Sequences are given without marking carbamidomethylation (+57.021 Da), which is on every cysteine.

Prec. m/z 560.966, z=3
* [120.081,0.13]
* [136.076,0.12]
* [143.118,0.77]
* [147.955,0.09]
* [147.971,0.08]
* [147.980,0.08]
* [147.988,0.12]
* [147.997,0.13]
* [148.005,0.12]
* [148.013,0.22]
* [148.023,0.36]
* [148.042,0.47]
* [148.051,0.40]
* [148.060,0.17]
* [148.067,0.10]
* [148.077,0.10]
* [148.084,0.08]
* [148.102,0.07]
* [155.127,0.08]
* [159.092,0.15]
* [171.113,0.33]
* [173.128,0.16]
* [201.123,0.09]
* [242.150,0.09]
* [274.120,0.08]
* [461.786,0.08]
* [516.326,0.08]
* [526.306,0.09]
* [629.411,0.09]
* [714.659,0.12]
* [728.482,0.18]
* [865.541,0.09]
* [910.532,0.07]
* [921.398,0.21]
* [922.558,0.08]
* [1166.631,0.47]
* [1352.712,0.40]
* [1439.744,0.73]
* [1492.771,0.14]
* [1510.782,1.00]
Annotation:
y_1+: 155.13
y_4+: 516.33
y_5+: 629.41
y_6+: 728.48
y_7+: 865.54
y_8+: 922.56
y_8++: 461.79
y_9++: 526.31
y_10+: 1166.63
y_11+: 1352.71
y_12+: 1439.74
y_13+: 1510.78
b_2+: 171.11
b_3+: 242.15
y_13-H2O+: 1492.77
a_2+: 143.12
SW internal: 274.12
imm(F): 120.08
imm(W): 159.09
ID: GLASWDEGHVLTFLK(+8.01), probability 99%
Modifications: a heavy SILAC label on K15; Elemental formula: C72[13C]6H117N17[15N]2O22; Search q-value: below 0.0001; Source protein: Sulfhydryl oxidase 2 (QSOX2, Q6ZRP7); Location: 545-559; Observed mass: 1679.876 Da; Residues whose order the peaks leave open: G1-L2, T12-L14

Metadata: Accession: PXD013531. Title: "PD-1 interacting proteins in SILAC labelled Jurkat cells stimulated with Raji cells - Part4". The origin of the sample is Homo sapiens. The sample: strain: Jurkat T cells with heavy-labelled Raji B cells; material: PD-1-OST affinity-purified complexes from cell lysate; extract: Strep-Tactin affinity purification. Proteolysis: trypsin. The mass spectrometer was Orbitrap Fusion Lumos. Processing: isotope clusters collapsed and converted to charge 1; other peaks left as measured.